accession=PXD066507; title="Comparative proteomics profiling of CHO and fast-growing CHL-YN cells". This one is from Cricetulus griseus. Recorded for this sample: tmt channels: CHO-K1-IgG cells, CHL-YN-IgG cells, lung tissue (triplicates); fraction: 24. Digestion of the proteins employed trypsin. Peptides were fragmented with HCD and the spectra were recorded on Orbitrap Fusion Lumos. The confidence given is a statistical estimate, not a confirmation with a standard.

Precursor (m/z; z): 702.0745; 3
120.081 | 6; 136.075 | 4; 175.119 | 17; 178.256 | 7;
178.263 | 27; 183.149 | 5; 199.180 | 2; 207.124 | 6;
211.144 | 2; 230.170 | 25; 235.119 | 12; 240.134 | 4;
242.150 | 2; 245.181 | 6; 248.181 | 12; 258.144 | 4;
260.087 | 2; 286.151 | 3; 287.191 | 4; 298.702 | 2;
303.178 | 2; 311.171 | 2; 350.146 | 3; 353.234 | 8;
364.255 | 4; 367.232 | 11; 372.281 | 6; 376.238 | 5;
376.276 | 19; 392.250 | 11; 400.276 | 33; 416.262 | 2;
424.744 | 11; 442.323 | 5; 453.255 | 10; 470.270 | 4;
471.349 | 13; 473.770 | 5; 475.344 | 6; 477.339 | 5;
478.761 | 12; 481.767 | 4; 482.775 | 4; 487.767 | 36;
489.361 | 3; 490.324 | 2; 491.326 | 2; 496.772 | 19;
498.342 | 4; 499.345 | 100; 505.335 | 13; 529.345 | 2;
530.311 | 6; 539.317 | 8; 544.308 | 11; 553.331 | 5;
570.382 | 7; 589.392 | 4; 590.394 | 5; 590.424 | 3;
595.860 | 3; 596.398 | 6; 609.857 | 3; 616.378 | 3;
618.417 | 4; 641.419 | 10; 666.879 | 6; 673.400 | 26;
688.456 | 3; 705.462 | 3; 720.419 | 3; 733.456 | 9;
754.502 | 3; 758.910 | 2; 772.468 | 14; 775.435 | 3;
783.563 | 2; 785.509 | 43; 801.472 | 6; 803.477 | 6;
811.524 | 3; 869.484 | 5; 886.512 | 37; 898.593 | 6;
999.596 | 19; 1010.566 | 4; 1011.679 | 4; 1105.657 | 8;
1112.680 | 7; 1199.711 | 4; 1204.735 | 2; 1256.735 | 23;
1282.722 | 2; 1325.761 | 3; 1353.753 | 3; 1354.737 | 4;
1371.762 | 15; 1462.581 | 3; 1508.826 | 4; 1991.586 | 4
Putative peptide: (+229.16)-GLVPHN(+0.98)GSLINVGSLLQR
Assignment confidence: almost certain, 99%
Modified residues: a TMT 6/10/11-plex tag on the N-terminus and deamidation on N6 | Elemental formula: C90[13C]4H159N26[15N]O27 | Precursor mass error: +0.6 ppm | Bonds covered: 17 of 17 | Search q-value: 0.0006 | Measured neutral mass: 2103.202 Da
Interpreted peaks: 175.119 y1, 303.178 y2, 416.262 y3, 529.345 y4, 616.378 y5, 673.400 y6, 772.468 y7, 886.512 y8, 999.596 y9, 1112.680 y10, 1199.711 y11, 1256.735 y12, 1371.762 y13, 1508.826 y14, 287.191 b1, 400.276 b2, 499.345 b3, 596.398 b4, 733.456 b5, 367.232 b5++, 424.744 b6++, 453.255 b7++, 496.772 b8++, 609.857 b10++, 666.879 b11++, 286.151 y2-NH3, 869.484 y8-NH3, 1353.753 y13-H2O, 1354.737 y13-NH3, 487.767 b8-H2O++, 544.308 b9-H2O++, 372.281 a2, 471.349 a3, 705.462 a5, 207.124 int(PH-CO), 235.119 int(PH), 240.134 int(GSL-H2O), 242.150 int(LQ), 258.144 int(GSL), 260.087 int(N(+0.98)GS), 350.146 int(PHN(+0.98)), 230.170 cleaved tag